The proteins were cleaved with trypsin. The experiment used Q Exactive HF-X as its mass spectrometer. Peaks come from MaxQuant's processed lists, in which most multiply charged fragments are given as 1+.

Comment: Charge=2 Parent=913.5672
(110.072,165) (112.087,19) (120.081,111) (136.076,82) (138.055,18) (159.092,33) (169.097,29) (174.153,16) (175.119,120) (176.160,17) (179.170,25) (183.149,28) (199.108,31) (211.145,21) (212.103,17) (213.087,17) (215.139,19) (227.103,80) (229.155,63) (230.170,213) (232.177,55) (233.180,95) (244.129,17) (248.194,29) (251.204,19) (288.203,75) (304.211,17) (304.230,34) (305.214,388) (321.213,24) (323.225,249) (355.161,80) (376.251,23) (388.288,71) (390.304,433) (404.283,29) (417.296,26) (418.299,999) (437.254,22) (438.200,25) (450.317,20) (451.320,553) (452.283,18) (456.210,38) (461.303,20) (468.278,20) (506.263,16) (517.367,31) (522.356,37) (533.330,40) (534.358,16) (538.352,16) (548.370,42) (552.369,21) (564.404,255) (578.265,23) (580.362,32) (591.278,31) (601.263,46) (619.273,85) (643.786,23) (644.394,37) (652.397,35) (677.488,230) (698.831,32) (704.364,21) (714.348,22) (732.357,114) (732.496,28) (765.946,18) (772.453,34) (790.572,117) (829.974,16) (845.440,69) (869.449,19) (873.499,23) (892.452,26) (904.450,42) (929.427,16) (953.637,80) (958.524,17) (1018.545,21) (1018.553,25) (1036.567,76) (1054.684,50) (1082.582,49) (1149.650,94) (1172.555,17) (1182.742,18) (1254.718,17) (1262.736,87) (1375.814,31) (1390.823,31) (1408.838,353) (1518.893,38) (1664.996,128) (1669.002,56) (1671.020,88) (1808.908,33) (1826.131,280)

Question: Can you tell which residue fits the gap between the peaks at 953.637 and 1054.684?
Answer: The separation is 101.047, consistent with threonine (T) at residue mass 101.048.

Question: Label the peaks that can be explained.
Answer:
136.076	immonium Y
199.108	int. PE-CO
227.103	int. PE
305.214	cleaved tag
355.161	int. PEQ
390.304	a1
418.299	b1
451.320	y1
456.210	int. PEQT
506.263	int. QTYI
564.404	y2
619.273	int. PEQTY
644.394	b3
677.488	y3
732.357	int. PEQTYI
772.453	b4
790.572	y4
873.499	b5
953.637	y5
1018.553	b6-H2O
1036.567	b6
1054.684	y6
1149.650	b7
1182.742	y7
1262.736	b8
1375.814	b9
1390.823	y9-H2O
1408.838	y9
1826.131	prec

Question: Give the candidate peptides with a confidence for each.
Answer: {"[+304.2071]-IPEQTYIILK[+304.2071]": 0.99}

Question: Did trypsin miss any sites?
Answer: None.

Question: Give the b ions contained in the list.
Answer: b1, b3, b4, b5, b6, b7, b8 and b9.

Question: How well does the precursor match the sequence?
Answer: The theoretical value, m/z 913.5678, yields a relative error of -0.6 ppm.

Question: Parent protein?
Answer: Centrosomal protein of 170 kDa (CEP170, A0A9F5MZY3), residues 73 to 82.